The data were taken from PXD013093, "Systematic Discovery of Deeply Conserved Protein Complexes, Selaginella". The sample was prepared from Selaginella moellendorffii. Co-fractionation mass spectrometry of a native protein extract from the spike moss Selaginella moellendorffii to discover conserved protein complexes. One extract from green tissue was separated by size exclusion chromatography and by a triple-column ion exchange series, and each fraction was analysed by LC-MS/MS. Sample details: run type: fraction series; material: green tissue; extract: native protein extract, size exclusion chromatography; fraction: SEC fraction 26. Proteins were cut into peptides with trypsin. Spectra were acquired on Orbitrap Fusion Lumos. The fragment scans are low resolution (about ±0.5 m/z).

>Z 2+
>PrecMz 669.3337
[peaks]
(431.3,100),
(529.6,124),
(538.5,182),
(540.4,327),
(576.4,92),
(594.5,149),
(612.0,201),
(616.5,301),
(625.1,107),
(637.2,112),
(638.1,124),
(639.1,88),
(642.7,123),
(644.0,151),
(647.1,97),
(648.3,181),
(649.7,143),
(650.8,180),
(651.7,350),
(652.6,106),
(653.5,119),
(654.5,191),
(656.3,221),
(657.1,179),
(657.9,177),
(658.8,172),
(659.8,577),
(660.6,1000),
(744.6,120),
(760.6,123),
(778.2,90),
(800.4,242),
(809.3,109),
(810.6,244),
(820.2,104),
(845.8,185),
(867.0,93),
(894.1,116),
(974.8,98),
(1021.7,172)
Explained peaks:
y5: 529.6
y10^2+: 538.5
b5-H2O: 576.4
b5: 594.5
y11^2+: 612.0
y6: 616.5
precursor-H2O^2+: 660.6
y7: 744.6
y8: 845.8
y9: 974.8
b9: 1021.7
Best candidate: DFTETKSPDGLK
Match confidence: confident, 99%
Modified residues: none | Elemental formula: C58H92N14O22 | Monoisotopic mass: 1336.6511 Da | Explained intensity: 35% | Bonds covered: 8 of 11 | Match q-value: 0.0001 | Observed mass: 1336.653 Da